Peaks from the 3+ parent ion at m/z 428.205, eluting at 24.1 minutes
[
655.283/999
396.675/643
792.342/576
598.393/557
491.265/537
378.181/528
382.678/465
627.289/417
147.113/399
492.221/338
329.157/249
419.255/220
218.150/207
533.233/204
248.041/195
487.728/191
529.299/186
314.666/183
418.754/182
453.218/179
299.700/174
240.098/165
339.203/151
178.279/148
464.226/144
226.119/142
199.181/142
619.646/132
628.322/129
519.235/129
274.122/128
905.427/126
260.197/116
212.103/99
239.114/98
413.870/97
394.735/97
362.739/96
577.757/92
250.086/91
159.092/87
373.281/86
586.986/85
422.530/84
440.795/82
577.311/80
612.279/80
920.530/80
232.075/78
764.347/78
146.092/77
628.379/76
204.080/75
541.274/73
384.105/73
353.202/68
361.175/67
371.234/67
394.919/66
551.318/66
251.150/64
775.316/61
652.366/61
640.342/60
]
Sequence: (+43.01)-ERYYHIC(+57.02)AK
Reliability: 0.55
Observed mass: 1281.593 Da
Peak assignments:
ion	m/z
y1	147.11
int(C(+57.02)A-28)	204.08
y2	218.15
int(C(+57.02)A)	232.08
int(HI)	251.15
int(IC(+57.02))	274.12
y5^2	314.67
b2	329.16
y3	378.18
b5^2	396.68
precursor-17^3	422.53
b6^2	453.22
a3	464.23
y4	491.27
b3	492.22
b7^2	533.23
a4	627.29
y5	628.32
b4	655.28
a5	764.35
b5-17	775.32
b5	792.34
b6	905.43

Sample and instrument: Organisms in this study: Homo sapiens and Mus musculus. Conditions of this sample: genotype: JMJD5 wild type. Digestion: trypsin. Instrument and fragmentation method: Orbitrap Fusion Lumos, HCD.